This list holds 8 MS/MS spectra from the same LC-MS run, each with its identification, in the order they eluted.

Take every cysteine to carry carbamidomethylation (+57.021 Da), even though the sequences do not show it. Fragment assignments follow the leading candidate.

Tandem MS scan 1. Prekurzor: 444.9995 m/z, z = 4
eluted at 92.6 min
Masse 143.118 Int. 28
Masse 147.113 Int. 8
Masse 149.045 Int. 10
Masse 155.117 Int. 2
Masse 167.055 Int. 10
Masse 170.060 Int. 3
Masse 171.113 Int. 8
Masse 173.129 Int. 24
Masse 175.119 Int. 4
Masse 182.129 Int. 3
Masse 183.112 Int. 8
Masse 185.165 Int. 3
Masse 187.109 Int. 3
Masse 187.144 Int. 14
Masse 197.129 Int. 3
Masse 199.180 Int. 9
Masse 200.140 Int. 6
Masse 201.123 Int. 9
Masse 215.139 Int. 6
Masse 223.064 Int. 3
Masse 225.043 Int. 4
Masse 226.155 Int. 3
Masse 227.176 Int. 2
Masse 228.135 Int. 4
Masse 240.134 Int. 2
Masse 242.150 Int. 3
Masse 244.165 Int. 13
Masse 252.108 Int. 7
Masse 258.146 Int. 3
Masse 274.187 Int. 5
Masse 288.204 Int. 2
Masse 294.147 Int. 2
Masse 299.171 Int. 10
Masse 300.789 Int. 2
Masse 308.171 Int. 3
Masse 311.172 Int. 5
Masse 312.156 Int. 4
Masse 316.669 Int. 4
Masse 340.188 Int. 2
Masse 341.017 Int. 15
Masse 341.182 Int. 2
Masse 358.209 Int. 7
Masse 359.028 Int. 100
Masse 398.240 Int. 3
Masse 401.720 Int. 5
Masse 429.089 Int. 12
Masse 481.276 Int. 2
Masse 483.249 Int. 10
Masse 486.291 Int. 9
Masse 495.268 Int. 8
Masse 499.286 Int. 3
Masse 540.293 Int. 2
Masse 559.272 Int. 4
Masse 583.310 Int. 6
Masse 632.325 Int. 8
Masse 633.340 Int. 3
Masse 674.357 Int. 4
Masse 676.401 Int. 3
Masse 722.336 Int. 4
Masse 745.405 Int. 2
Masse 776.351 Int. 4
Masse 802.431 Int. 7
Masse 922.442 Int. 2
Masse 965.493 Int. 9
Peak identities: a2 at 143.118 | y1 at 147.113 | b2 at 171.113 | y2-H2O at 226.155 | y2 at 244.165 | b3 at 299.171 | internal GLH at 308.171 | y5^2 at 316.669 | y3-NH3 at 341.182 | y3 at 358.209 | b4 at 398.240 | y7^2 at 401.720 | b5-H2O at 481.276 | y8^2 at 483.249 | y4 at 495.268 | b5 at 499.286 | y10^2 at 583.310 | y5 at 632.325 | b12-NH3^2 at 633.340 | y6 at 745.405 | y7 at 802.431 | y8 at 965.493
Candidate: GIQVTLSIYGLHHNPK (confidence 99%)

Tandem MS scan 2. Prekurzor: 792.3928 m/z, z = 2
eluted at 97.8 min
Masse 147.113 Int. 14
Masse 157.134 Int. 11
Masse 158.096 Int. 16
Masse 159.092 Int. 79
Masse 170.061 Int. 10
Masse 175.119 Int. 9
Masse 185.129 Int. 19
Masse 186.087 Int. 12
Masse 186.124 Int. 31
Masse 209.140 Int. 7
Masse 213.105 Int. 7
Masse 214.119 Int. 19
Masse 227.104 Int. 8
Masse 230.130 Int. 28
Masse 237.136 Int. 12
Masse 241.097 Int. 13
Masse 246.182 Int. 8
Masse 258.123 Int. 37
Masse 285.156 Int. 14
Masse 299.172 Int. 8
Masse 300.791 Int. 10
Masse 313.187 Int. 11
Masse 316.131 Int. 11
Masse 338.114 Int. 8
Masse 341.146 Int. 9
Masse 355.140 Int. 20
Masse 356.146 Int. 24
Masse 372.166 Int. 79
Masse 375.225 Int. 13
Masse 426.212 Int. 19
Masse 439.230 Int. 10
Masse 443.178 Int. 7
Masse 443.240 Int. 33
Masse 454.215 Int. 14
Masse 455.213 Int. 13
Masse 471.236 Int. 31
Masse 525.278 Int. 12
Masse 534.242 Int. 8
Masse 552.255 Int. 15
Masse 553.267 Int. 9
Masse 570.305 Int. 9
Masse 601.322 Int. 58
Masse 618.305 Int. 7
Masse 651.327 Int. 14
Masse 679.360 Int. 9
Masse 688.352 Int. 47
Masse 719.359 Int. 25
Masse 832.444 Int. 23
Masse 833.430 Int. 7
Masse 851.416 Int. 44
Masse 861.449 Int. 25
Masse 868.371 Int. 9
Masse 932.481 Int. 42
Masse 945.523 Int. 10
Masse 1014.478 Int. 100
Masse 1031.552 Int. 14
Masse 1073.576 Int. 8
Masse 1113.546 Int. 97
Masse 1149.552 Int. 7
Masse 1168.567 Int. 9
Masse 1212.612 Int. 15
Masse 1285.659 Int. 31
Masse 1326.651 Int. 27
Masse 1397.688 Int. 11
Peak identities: y1 at 147.113 | Imm-W at 159.092 | internal AN at 186.087 | internal NV-CO at 186.124 | internal NV at 214.119 | internal PE at 227.104 | a2 at 230.130 | y2 at 246.182 | b2 at 258.123 | internal ANV at 285.156 | internal NVV at 313.187 | b3-NH3 at 355.140 | internal PEE at 356.146 | b3 at 372.166 | y3 at 375.225 | y7^2 at 426.212 | internal SPEE at 443.178 | a4 at 443.240 | b4-NH3 at 454.215 | internal PEEV at 455.213 | b4 at 471.236 | b5 at 570.305 | y5 at 601.322 | y6 at 688.352 | y7 at 851.416 | y8 at 1014.478 | y9 at 1113.546 | y10 at 1212.612 | y11 at 1326.651 | y12 at 1397.688
Candidate: WANVVYYSPEEVK (confidence 99%)
Likely co-fragmented peptide: IANPDQLLTQDVEK (2+, m/z 792.42): b2 at 185.129 | b3 at 299.172 | y6 at 719.359 | y7 at 832.444 | y8 at 945.523 | y11 at 1285.659

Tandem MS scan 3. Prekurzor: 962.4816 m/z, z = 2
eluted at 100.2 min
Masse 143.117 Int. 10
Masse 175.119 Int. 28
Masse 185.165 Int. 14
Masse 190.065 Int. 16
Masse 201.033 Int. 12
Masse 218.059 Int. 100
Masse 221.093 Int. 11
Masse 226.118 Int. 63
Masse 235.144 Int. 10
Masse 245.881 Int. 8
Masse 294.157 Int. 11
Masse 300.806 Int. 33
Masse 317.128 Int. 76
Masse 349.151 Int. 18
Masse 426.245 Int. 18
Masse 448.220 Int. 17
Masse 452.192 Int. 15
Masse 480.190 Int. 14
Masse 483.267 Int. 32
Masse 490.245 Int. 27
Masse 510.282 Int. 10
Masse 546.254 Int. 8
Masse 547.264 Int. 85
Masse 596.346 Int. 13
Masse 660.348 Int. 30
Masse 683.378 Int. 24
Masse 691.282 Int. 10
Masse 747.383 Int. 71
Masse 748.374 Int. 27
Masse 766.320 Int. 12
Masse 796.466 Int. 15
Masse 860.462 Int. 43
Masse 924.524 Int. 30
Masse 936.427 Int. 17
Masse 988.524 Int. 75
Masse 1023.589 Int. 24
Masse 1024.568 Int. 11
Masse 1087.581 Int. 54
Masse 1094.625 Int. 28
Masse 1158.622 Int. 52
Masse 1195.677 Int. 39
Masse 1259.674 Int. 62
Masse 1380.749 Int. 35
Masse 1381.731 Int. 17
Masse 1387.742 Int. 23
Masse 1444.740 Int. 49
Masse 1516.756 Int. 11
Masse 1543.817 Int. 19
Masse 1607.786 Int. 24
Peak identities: y1 at 175.119 | a2 at 190.065 | b2 at 218.059 | internal YG at 221.093 | b3 at 317.128 | internal YGQ at 349.151 | y4-CH4SO at 426.245 | internal VYGQ at 448.220 | b4 at 480.190 | y5-CH4SO at 483.267 | y4 at 490.245 | y5 at 547.264 | y6 at 660.348 | y7-CH4SO at 683.378 | y7 at 747.383 | b7 at 766.320 | y8-CH4SO at 796.466 | y8 at 860.462 | y9-CH4SO at 924.524 | b9 at 936.427 | y9 at 988.524 | y10-CH4SO at 1023.589 | y10 at 1087.581 | y11-CH4SO at 1094.625 | y11 at 1158.622 | y12-CH4SO at 1195.677 | y12 at 1259.674 | y14-CH4SO at 1380.749 | y13 at 1387.742 | y14 at 1444.740 | y15-CH4SO at 1543.817
Candidate: GCVYGQTAVQLSLGPM(ox)AR (confidence 90%)

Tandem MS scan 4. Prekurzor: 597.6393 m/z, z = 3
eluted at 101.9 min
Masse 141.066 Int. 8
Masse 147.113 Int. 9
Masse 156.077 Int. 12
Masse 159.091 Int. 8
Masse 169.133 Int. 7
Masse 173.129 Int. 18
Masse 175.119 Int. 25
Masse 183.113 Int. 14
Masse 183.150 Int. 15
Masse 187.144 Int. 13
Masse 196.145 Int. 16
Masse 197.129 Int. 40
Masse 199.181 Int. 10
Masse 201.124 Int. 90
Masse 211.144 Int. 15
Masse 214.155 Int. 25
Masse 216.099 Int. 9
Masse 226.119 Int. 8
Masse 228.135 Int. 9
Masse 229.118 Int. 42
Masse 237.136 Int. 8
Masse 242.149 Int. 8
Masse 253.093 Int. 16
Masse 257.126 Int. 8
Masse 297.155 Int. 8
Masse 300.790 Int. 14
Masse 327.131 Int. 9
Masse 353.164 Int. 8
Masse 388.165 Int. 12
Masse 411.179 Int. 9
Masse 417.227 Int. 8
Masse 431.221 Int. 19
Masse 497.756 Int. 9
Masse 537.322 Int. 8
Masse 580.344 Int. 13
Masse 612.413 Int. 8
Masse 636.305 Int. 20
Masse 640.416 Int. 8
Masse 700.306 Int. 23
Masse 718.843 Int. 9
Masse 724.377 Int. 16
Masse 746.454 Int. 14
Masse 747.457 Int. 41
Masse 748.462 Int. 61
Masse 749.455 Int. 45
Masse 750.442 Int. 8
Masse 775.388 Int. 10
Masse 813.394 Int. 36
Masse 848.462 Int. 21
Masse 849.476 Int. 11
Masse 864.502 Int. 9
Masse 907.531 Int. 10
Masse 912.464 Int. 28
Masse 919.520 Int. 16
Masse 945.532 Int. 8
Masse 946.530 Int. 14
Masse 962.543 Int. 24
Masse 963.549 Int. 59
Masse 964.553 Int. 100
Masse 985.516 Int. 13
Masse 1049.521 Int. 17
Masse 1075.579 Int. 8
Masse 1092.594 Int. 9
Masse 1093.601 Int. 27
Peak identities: y1 at 175.119 | a2 at 214.155 | b2 at 242.149 | b7-H2O^2 at 431.221 | y5 at 700.306 | y11^2 at 718.843 | b6-H2O at 724.377 | y12^2 at 775.388 | y6 at 813.394 | y7-CH4SO at 848.462 | y7 at 912.464 | y8-CH4SO at 985.516 | y8 at 1049.521
Candidate: QLLNCLHVITM(ox)YNR (confidence 99%)

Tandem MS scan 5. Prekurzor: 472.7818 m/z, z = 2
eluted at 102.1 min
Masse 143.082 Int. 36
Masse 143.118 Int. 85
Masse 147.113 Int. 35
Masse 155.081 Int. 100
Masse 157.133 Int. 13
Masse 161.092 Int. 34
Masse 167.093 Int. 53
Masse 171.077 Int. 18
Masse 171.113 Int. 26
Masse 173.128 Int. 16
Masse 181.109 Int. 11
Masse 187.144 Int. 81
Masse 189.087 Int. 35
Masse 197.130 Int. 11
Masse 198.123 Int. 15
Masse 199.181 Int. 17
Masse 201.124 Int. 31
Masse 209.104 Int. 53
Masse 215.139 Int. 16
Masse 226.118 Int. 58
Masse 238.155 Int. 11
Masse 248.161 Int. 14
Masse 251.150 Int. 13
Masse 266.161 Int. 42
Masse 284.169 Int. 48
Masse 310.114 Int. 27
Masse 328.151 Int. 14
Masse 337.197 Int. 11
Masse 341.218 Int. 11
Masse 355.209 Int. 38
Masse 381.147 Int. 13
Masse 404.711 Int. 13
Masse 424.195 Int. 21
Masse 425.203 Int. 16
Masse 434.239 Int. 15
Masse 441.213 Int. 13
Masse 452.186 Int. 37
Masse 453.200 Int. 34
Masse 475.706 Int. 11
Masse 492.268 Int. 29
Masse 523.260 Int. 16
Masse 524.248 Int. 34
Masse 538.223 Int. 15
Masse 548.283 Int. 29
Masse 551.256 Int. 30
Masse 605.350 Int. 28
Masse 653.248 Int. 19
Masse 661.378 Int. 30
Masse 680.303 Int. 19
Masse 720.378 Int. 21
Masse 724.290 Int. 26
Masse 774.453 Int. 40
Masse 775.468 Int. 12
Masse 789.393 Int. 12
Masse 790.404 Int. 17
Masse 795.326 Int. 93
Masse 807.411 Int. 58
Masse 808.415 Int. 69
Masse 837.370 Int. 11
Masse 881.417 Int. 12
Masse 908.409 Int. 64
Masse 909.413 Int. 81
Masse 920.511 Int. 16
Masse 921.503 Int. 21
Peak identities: a2 at 143.118 | y1 at 147.113 | b2 at 171.113 | y2 at 248.161 | y3 at 434.239 | y4 at 548.283 | y6 at 774.453
Candidate: GILLNWTK (confidence 90%)

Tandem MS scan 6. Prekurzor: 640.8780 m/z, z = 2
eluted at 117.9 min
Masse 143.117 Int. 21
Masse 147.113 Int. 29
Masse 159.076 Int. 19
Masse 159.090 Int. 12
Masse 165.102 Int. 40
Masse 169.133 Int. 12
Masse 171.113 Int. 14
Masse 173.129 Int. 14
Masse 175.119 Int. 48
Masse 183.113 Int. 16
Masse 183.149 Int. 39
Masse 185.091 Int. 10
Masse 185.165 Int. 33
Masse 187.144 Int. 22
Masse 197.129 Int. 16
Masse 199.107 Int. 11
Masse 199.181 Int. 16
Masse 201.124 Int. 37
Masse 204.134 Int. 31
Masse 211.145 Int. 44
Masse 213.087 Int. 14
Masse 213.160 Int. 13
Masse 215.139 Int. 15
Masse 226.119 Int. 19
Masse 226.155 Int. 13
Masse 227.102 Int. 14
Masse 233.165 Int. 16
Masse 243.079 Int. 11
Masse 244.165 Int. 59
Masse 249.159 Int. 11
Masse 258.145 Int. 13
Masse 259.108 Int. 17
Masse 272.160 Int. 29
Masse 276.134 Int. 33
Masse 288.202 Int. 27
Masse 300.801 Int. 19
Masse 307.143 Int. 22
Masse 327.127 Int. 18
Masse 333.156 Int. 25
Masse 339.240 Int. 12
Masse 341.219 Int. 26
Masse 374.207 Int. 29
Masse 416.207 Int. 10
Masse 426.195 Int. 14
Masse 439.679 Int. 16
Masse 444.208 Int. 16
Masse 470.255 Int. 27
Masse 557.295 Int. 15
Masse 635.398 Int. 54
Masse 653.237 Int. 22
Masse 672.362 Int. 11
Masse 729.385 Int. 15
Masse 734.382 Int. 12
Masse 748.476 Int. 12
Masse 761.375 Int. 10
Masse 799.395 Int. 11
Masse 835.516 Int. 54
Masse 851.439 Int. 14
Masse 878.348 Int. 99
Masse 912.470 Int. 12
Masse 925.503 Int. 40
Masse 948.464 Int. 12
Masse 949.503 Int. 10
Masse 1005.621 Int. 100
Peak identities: y1 at 175.119 | internal GLS at 258.145 | b2-NH3 at 259.108 | b2 at 276.134 | y2 at 288.202 | b3 at 333.156 | y5 at 635.398 | y6 at 748.476 | y7 at 835.516 | y9 at 1005.621
Candidate: FQGLSLPIHLR (confidence 99%)

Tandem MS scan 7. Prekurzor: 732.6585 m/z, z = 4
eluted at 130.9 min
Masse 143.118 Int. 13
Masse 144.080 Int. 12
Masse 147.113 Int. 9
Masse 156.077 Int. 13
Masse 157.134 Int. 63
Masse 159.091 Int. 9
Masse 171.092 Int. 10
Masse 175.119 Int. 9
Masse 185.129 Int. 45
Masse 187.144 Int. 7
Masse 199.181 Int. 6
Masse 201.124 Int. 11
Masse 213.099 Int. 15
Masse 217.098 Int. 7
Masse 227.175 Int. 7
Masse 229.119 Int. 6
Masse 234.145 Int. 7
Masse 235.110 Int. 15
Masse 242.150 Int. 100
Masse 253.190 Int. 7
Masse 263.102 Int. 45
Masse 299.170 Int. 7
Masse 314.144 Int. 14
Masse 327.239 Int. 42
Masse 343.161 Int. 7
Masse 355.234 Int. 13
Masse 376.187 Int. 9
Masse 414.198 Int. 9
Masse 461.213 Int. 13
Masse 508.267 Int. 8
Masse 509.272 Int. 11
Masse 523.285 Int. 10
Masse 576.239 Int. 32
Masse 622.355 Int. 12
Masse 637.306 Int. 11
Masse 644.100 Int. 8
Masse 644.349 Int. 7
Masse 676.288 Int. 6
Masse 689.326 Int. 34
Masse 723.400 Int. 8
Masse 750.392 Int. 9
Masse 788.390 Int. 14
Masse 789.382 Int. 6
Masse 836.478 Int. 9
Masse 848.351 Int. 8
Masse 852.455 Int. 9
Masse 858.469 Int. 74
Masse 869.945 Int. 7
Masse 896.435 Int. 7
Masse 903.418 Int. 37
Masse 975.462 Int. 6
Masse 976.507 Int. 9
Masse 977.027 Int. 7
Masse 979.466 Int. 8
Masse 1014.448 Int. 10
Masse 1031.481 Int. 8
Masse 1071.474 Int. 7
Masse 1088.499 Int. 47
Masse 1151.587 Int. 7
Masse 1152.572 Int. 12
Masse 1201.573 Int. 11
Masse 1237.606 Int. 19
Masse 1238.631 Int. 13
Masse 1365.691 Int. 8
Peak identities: y1 at 147.113 | a2 at 157.134 | b2 at 185.129 | y2 at 234.145 | b3 at 242.150 | a4 at 327.239 | b4 at 355.234 | y4 at 509.272 | internal PPSQI at 523.285 | y5 at 622.355 | y23^3 at 858.469 | y10 at 1237.606 | y11 at 1365.691
Candidate: AIGLPPSQIVTITATVKDEKENLFQSK (confidence 90%)

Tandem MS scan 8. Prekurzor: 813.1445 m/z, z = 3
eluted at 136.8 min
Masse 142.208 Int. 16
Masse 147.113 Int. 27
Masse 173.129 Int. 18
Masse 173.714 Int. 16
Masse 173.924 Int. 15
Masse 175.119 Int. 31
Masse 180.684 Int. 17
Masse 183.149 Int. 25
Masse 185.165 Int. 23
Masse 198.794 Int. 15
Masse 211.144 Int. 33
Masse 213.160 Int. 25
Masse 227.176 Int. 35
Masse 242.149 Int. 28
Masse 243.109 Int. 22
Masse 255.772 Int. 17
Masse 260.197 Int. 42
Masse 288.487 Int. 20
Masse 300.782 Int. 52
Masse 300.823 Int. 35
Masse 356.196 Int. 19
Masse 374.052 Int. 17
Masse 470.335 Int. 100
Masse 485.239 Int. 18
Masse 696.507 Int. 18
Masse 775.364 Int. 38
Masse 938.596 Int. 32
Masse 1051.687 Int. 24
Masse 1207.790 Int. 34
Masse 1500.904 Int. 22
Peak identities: y1 at 147.113 | b2 at 227.176 | y2 at 260.197 | internal LNQ at 356.196 | y4 at 470.335 | y6 at 696.507 | y8 at 938.596 | y9 at 1051.687 | y11 at 1207.790
Candidate: LLLQSLGDSTMAGVLNQLLPLIK (confidence 90%)

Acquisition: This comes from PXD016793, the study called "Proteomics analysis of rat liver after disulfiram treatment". The material is from Rattus norvegicus. Sample conditions: strain: Sprague-Dawley; material: liver; treatment: none (standard diet alone); dose: 0 mg/kg body weight; medium: standard diet; time: 12 weeks. Peptides were generated by digestion with trypsin. Measured on Q Exactive (HCD).